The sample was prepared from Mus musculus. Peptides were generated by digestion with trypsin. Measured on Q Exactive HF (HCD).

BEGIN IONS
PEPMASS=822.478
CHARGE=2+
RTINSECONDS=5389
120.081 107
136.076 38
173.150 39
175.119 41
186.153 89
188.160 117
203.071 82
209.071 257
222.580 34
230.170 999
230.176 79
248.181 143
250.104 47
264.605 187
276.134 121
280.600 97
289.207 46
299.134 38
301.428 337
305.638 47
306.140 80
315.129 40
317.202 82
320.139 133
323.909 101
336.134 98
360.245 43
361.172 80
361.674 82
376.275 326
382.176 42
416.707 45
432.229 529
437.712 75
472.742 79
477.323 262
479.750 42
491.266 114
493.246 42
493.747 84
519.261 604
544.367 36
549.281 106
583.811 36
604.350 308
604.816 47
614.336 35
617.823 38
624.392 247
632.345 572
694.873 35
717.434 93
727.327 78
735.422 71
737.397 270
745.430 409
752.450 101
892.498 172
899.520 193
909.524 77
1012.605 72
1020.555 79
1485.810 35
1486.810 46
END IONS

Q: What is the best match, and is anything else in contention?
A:
* (+229.16)-SDSIIFQFTK(+229.16) 99%

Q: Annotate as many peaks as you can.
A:
* 376.275 = y1
* 477.323 = y2
* 624.392 = y3
* 752.450 = y4
* 899.520 = y5
* 1012.605 = y6
* 317.202 = b1
* 432.229 = b2
* 519.261 = b3
* 632.345 = b4
* 745.430 = b5
* 892.498 = b6
* 1020.555 = b7
* 735.422 = y4-NH3
* 614.336 = b4-H2O
* 289.207 = a1
* 491.266 = a3
* 604.350 = a4
* 717.434 = a5
* 276.134 = int. FQ
* 120.081 = immonium F
* 230.170 = whole tag

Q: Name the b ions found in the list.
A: b1, b2, b3, b4, b5, b6 and b7.

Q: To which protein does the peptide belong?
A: Tyrosine-protein kinase JAK2 (Jak2, Q62120), residues 488 to 497.

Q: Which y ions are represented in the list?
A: y1, y2, y3, y4, y5 and y6.

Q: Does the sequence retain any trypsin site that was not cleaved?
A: There are none.